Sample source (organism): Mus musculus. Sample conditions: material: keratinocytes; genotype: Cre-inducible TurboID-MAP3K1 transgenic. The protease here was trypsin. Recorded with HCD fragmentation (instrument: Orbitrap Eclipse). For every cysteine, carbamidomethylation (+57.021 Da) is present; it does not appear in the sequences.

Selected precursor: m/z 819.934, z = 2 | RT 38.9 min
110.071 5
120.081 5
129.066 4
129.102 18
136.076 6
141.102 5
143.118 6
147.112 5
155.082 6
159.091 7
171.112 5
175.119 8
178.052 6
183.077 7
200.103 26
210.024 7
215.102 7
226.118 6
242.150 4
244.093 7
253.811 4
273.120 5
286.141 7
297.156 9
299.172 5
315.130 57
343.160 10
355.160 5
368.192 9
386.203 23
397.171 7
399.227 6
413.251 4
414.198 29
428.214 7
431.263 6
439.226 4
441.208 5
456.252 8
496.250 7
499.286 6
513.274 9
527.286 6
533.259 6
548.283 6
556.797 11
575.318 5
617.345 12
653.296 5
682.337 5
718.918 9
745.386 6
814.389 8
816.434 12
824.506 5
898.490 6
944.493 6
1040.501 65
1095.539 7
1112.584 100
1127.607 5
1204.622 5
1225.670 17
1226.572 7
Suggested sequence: AQDVLPAQAQWQGVK
Est. probability: 99%
Mods: none
Chemical formula: C73H115N21O22
Explained intensity: 59%
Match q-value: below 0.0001
Precursor neutral mass: 1637.853 Da
Order taken from the database: A1-Q2, P6-A7, A9-Q10, Q12-V14
Peak labels:
| m/z | ion |
|---|---|
| 129.10 | y(1)-H2O |
| 147.11 | y(1) |
| 159.09 | imm W |
| 183.08 | b(2)-NH3 |
| 200.10 | b(2) |
| 215.10 | internal DV |
| 244.09 | internal QD |
| 297.16 | internal PAQ |
| 315.13 | b(3) |
| 343.16 | internal QDV |
| 368.19 | internal PAQA |
| 386.20 | a(4) |
| 397.17 | b(4)-NH3 |
| 413.25 | y(4)-H2O |
| 414.20 | b(4) |
| 431.26 | y(4) |
| 496.25 | internal PAQAQ |
| 499.29 | a(5) |
| 527.29 | b(5) |
| 548.28 | y(10)-NH3²⁺ |
| 556.80 | y(10)²⁺ |
| 617.35 | y(5) |
| 816.43 | y(7) |
| 944.49 | y(8) |
| 1112.58 | y(10) |
| 1225.67 | y(11) |
Probably co-isolated: AGGLDWPEATEGPPSR, 2+, precursor 820.39. Ions: b(2) 129.07, y(1) 175.12, b(4) 299.17, y(5) 513.27, y(10) 1040.50, y(11) 1226.57